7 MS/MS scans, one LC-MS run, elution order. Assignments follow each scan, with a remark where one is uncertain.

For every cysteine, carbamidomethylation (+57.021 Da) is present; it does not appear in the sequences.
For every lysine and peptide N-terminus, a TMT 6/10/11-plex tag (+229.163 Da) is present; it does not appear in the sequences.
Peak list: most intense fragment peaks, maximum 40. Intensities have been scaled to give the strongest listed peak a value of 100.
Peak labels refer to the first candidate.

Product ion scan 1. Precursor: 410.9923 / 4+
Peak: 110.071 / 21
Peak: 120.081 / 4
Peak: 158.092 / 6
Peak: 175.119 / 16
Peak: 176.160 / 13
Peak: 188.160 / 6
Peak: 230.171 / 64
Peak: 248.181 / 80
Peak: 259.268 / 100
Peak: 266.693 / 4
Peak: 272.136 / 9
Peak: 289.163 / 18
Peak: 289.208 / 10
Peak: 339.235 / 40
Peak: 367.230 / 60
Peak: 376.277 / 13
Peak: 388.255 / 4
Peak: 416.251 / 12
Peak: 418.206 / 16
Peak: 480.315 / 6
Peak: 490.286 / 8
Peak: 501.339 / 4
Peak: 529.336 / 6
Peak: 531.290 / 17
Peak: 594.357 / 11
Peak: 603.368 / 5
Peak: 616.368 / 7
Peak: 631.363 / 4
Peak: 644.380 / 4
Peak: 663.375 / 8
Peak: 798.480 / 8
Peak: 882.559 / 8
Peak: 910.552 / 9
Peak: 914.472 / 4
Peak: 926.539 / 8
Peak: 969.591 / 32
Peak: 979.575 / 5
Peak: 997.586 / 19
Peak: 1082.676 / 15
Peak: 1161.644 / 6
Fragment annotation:
175.119 y1
266.693 y2 2+
798.480 y4
926.539 y5
416.251 b1
529.336 b2
616.368 b3
158.092 y1-NH3
388.255 a1
501.339 a2
110.071 immonium H
230.171 intact tag
Candidates:
1. WISVQHEKR [85%]
Molecular formula: C69[13C]8H123N19[15N]2O18
Calculated mass: 1639.9564 Da
Error: -9.9 ppm

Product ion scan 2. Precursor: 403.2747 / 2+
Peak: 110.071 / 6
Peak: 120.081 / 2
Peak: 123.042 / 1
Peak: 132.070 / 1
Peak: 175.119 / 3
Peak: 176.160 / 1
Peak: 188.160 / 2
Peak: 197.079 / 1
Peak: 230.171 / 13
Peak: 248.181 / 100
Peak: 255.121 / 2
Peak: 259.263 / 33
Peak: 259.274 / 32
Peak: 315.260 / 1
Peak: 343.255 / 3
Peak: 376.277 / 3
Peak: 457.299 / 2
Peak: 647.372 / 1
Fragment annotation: no ion series assigned
Candidates: unknown

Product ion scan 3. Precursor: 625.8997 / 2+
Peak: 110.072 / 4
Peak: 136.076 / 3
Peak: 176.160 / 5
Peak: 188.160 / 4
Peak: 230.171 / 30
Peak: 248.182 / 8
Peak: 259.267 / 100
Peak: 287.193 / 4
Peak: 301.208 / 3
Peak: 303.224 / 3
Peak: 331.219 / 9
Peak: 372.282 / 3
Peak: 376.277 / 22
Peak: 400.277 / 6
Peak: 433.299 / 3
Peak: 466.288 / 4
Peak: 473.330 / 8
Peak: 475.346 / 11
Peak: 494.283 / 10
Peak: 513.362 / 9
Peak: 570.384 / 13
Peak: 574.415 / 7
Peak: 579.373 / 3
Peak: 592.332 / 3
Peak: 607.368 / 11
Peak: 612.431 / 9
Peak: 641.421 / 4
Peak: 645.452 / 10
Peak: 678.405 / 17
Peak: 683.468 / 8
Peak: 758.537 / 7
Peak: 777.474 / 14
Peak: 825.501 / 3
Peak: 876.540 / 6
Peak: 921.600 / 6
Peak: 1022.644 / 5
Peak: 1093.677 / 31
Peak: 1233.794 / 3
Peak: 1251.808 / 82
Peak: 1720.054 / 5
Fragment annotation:
376.277 y1
433.299 y2
301.208 b1
592.332 b3
136.076 immonium Y
230.171 intact tag
Candidates:
1. AYQLLGK [40%]
2. ARTFLGK [10%]
More than one peptide fits the precursor and some of the fragments.

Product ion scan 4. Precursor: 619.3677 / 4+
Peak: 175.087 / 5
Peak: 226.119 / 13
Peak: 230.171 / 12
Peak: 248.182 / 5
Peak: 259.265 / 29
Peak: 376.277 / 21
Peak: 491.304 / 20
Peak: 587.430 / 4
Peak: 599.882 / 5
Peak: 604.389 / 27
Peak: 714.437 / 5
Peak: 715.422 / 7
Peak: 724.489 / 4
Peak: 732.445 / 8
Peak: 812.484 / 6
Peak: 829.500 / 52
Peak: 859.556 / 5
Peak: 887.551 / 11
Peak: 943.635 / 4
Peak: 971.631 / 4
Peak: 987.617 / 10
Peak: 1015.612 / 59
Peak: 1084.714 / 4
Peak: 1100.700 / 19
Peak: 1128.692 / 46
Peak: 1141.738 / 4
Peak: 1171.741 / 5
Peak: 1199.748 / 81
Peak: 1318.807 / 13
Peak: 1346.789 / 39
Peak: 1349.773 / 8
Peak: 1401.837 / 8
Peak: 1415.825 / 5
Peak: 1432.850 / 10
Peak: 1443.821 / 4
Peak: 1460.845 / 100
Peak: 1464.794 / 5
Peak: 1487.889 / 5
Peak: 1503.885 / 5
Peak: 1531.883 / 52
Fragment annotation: no ion series assigned
Candidates: unknown
Seems to contain ions of: KHYQIAFNAIPQIDK/4 at m/z 619.12, with y1 376.277, y2 491.304, y3 604.389, b2 724.489, y4 732.445, y5 829.500, b3 887.551, b4 1015.612, b5 1128.692, b8 1460.845, b9 1531.883

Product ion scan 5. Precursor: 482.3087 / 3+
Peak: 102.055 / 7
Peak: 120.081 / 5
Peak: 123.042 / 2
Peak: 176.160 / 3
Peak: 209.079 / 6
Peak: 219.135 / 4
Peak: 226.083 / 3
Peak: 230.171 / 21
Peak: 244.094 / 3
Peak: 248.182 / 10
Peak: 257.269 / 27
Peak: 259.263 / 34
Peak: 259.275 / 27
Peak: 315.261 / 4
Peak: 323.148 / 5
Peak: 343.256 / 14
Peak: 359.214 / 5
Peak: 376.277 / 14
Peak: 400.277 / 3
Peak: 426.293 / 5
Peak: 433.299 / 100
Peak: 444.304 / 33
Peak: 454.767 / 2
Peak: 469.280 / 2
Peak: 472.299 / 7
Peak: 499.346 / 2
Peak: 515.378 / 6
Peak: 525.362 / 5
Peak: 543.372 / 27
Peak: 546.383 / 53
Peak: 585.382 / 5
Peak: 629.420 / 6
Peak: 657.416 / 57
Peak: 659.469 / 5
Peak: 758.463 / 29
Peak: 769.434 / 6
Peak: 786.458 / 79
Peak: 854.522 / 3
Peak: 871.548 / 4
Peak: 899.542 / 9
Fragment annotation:
376.277 y1
433.299 y2
546.383 y3
659.469 y4
343.256 b1
444.304 b2
543.372 b3
657.416 b4
786.458 b5
899.542 b6
426.293 b2-H2O
525.362 b3-H2O
769.434 b5-NH3
315.261 a1
515.378 a3
629.420 a4
758.463 a5
871.548 a6
226.083 NE-H2O internal
244.094 NE internal
102.055 immonium E
230.171 intact tag
Candidates:
1. LTVNELLGK [99%]
Molecular formula: C60[13C]8H119N13[15N]2O18
Calculated mass: 1443.9067 Da
Error: -1.7 ppm

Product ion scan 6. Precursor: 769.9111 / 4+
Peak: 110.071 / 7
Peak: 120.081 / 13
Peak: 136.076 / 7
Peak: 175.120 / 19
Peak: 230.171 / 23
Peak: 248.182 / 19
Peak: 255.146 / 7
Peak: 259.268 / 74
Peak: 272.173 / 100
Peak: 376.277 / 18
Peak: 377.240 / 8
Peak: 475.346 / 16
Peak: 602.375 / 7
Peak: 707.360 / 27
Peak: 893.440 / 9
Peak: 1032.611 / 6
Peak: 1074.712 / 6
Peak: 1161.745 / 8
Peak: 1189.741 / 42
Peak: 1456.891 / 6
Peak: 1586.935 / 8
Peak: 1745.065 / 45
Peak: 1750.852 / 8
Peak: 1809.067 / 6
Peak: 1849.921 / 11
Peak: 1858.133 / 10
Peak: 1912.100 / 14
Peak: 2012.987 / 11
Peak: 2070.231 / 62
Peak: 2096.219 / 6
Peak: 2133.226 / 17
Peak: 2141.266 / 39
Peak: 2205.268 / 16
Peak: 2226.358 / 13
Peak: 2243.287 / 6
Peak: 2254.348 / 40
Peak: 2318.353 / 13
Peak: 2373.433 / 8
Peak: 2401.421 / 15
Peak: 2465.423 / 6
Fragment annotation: no ion series assigned
Candidates: unknown
Seems to contain ions of: FLGGIKDM[Oxidation]KDLPDALFIIDPR/4 at m/z 770.20, with y1 175.120, y2 272.173, b6 1074.712, b7 1189.741, b14 2205.268, b15 2318.353, b16 2465.423

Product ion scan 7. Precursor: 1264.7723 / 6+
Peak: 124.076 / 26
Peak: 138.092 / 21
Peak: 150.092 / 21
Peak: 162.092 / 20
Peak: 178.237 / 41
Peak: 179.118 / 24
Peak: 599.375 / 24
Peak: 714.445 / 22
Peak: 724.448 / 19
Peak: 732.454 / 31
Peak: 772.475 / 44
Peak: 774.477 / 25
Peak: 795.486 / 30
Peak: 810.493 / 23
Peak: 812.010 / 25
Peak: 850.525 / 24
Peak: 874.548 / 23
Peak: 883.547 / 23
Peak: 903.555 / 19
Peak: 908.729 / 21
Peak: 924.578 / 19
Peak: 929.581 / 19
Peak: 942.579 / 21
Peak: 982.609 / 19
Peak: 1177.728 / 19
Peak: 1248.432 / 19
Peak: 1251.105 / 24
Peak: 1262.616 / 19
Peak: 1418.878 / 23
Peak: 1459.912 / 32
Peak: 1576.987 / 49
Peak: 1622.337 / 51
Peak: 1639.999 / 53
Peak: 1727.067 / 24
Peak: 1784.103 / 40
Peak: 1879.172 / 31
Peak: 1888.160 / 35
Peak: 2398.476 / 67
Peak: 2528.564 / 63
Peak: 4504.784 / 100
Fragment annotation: no ion series assigned
Candidates: none found

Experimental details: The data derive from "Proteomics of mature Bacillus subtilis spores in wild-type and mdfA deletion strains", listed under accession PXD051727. This one is from Bacillus subtilis PY79. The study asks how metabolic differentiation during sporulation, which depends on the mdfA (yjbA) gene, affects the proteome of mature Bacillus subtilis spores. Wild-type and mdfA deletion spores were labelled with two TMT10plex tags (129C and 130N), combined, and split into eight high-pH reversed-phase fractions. Sample conditions: strain: PY79; material: mature spores; extract: high pH reversed-phase peptide fraction; fraction: 7. Peptides were generated by digestion with trypsin. Acquired on Orbitrap Fusion.